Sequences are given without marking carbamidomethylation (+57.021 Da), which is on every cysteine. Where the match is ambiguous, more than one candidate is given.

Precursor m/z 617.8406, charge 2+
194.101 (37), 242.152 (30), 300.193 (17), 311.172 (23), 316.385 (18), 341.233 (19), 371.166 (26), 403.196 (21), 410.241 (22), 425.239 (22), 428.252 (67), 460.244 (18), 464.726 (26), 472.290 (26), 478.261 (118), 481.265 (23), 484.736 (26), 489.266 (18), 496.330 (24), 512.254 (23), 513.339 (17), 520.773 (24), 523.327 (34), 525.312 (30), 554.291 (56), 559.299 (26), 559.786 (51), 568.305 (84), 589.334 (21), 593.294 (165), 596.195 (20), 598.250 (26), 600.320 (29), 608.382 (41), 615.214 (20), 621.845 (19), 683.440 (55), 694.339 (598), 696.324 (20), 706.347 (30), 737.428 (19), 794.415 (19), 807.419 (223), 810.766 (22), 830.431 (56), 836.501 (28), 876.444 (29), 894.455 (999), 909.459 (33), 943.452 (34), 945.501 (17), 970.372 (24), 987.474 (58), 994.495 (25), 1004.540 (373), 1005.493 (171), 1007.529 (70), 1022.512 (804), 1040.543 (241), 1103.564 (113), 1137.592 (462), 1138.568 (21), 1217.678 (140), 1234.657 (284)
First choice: VLQSLTDTTTR (confidence 0.99)
Mods: none; Elemental formula: C51H91N15O20; Calculated monoisotopic mass: 1233.6565 Da; Error: +8.2 ppm; Explained intensity: 55%; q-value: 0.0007; Measured neutral mass: 1233.667 Da; Order not shown by the fragments: T8-R11
Ions assigned:
242.15 int. LQ
410.24 b4-H2O
428.25 b4
460.24 y4-H2O
478.26 y4
523.33 b5-H2O
559.30 y10-H2O²⁺
559.79 y10-NH3²⁺
568.31 y10²⁺
593.29 y5
694.34 y6
807.42 y7
876.44 y8-H2O
894.46 y8
1005.49 y9-NH3
1022.51 y9

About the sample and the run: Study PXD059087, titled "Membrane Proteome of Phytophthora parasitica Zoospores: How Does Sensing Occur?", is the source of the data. The sample comes from Phytophthora nicotianae. Recorded for this sample: material: zoospore flagella membrane fraction; time: zoospore stage; medium: V8 liquid medium, then 2% water agar for 7 days, zoospores released in water; extract: membrane-enriched (Mem-PER), SDS-PAGE gel band in-gel tryptic digest. The protein sample was treated with trypsin for digestion. These spectra were measured on timsTOF Pro.